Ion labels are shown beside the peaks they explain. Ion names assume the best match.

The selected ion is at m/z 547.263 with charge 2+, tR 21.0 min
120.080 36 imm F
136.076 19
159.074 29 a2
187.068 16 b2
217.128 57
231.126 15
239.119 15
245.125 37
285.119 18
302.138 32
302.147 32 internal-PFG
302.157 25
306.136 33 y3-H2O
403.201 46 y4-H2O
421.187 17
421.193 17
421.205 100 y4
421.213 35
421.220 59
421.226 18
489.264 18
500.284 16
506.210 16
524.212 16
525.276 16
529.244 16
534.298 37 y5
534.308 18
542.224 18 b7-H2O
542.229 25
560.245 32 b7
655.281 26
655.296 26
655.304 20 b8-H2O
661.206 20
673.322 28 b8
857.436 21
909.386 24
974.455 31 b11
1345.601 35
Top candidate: GEGSSAAIPFGT, probability 90%
Molecular formula: C47H72N12O18
Share of listed intensity explained: 41%
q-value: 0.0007
Protein: Transmembrane 9 superfamily member 2 (TM9SF2, Q99805)
Order not shown by the fragments: G1-E2, G3-A7, P9-G11

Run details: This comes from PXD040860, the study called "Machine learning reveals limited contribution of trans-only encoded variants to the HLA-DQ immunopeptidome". Taxon: Homo sapiens. The peptides were measured without protease digestion. Instrument: TripleTOF 5600.